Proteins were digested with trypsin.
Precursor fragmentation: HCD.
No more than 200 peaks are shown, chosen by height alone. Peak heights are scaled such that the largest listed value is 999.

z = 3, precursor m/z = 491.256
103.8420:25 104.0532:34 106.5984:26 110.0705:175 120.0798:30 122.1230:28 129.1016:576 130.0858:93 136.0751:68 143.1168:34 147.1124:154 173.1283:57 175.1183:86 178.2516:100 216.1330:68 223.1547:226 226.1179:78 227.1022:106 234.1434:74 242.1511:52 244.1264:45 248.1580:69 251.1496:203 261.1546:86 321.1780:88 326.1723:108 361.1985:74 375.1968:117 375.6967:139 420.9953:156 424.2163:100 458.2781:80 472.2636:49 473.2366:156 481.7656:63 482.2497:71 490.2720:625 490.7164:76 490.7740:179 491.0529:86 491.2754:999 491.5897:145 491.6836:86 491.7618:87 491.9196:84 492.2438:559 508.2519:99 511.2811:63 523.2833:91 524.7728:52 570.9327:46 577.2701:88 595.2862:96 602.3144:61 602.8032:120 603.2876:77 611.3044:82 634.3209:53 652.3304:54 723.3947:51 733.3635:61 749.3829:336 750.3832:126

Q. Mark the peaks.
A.
ion	m/z
y1	147.1124
y2	261.1546
y3	424.2163
y4	523.2833
y5	652.3304
y6	749.3829
y6 2+	375.1968
y10 2+	611.3044
b2	251.1496
b4	508.2519
b5	595.2862
b9 2+	524.7728
y1-H2O	129.1016
y1-NH3	130.0858
y2-NH3	244.1264
y5-H2O	634.3209
y10-H2O 2+	602.3144
y10-NH3 2+	602.8032
b3-H2O	361.1985
b5-H2O	577.2701
a2	223.1547
int. SK	216.1330
int. PE	227.1022
int. IQ	242.1511
int. PEV	326.1723
int. QESK	473.2366
Imm-H	110.0705
Imm-Y	136.0751
y6 iso1	750.3832

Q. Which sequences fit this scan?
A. {"HIQESKPEVYNK": "99%"}

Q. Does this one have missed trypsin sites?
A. Zero missed sites.